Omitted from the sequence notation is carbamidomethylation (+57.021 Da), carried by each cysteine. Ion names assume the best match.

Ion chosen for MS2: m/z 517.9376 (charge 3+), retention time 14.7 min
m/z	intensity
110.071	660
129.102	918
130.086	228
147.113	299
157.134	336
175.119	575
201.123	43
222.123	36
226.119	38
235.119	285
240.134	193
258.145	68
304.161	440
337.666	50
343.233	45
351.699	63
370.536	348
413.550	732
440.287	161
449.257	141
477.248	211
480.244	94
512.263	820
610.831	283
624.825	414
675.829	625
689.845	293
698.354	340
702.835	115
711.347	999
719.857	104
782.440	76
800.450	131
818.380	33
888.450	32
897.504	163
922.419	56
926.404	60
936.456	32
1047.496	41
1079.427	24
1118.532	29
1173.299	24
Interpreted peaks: 175.119 y1 | 304.161 y2 | 351.699 y5^2 | 477.248 y7^2 | 413.550 y9^3 | 719.857 y11^2 | 480.244 y11^3 | 624.825 b10^2 | 936.456 y7-17 | 675.829 y10-17^2 | 711.347 y11-17^2 | 157.134 a2 | 512.263 prec-17^3 | 110.071 immonium H
Top candidate: LAEERHNRLEER
Confidence: 90%
PTMs: none
Calculated mass: 1550.7914 Da
Intensity explained: 57%
Bond coverage: 6 of 11
Organism: Homo sapiens
Neutral mass: 1550.791 Da

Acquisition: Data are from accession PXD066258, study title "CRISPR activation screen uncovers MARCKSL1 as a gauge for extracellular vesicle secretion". The analysed material came from Homo sapiens. Digestion enzyme: trypsin. For these spectra the fragmentation method was HCD.